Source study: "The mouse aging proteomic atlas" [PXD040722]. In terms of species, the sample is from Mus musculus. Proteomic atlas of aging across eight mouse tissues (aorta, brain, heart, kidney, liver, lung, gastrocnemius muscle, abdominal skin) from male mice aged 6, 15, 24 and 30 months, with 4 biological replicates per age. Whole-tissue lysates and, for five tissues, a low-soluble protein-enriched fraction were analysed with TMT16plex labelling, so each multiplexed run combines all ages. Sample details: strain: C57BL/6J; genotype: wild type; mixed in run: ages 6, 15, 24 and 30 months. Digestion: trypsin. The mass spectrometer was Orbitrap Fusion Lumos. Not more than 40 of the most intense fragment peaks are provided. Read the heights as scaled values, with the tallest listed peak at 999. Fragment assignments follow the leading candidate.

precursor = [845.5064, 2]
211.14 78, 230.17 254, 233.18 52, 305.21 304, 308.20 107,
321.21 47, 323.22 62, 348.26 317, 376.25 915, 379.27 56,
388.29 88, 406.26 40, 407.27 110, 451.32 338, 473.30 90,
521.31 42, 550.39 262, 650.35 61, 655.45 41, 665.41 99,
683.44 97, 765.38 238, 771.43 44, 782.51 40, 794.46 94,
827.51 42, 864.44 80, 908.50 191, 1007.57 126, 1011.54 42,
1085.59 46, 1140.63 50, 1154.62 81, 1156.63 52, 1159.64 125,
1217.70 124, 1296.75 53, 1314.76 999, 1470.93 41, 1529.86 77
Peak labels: 1314.76 y9+, 376.25 b1+, 451.32 y1+, 348.26 a1+, 305.21 intact tag, 550.39 y2+, 908.50 y5+, 1007.57 y6+, 1217.70 y8+, 407.27 PPLV internal, 308.20 PPL internal, 665.41 y3+, 683.44 b4+, 794.46 y4+, 473.30 b2+, 211.14 PL internal, 650.35 PPLVNE internal, 1296.75 y9-H2O+, 1140.63 b8+, 521.31 PPLVN internal, 655.45 a4+, 782.51 b5+
Top hit: [+304.2071]-APPLVNEDVK[+304.2071]
Posterior probability: 99%
Modified residues: a TMTpro tag on the N-terminus and a TMTpro tag on K10
Theoretical neutral mass: 1688.9958 Da
Share of listed intensity explained: 76%
Bond coverage: 8 of 9
Protein match: Dolichyl-diphosphooligosaccharide--protein glycosyltransferase subunit 1 (Rpn1, Q91YQ5)
Organism: Mus musculus
Cleavage: one end was not made by the enzyme
Residues whose order the peaks leave open: P3-L4